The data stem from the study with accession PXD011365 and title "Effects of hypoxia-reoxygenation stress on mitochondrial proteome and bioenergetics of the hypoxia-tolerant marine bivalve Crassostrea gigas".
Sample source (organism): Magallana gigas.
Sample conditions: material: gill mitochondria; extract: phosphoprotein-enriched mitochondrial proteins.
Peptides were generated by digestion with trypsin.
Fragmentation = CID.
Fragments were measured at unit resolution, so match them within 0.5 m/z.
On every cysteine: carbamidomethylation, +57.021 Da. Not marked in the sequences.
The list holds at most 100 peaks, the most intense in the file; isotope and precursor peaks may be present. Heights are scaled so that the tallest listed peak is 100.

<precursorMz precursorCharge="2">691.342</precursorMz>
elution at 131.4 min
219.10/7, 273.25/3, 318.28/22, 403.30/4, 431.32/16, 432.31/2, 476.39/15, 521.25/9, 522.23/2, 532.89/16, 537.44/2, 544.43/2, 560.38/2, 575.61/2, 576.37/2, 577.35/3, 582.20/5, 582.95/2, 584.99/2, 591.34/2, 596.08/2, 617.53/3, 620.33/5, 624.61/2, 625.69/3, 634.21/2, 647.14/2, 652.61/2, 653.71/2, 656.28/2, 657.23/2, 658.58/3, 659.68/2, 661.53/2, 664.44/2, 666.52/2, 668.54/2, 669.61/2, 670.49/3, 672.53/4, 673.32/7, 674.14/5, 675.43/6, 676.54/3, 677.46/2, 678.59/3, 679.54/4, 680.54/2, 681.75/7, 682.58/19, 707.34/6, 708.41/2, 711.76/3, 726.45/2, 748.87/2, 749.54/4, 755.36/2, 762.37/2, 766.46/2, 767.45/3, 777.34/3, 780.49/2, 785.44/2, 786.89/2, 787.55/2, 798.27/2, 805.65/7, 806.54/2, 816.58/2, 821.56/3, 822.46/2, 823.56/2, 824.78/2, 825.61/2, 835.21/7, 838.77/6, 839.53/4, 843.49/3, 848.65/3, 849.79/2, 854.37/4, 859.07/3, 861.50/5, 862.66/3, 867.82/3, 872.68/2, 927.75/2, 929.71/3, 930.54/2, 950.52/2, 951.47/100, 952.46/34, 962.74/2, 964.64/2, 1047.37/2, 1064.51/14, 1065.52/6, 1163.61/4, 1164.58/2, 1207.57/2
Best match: SMVLPFSVWCR, 99%
Formula: C63H96N16O15S2
Intensity explained: 61%
Backbone bonds with an ion: 7 of 10
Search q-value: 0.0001
From protein: Cytochrome c oxidase subunit 2 (COX2, A0A0G2R561)
Location: 141-151
Neutral mass: 1380.669 Da
Peak identities: b2 (219.10), b3 (318.28), a4 (403.30), b4 (431.32), b4 isotope (432.31), y7++ (476.39), y3 (521.25), y3 isotope (522.23), y8++ (532.89), y4 (620.33), b6 (675.43), b6 isotope (676.54), precursor-H2O++ (682.58), y5 (707.34), y5 isotope (708.41), b7 (762.37), b8-H2O (843.49), y6 (854.37), b8 (861.50), b8 isotope (862.66), y7 (951.47), y7 isotope (952.46), y8 (1064.51), y8 isotope (1065.52), y9 (1163.61), y9 isotope (1164.58)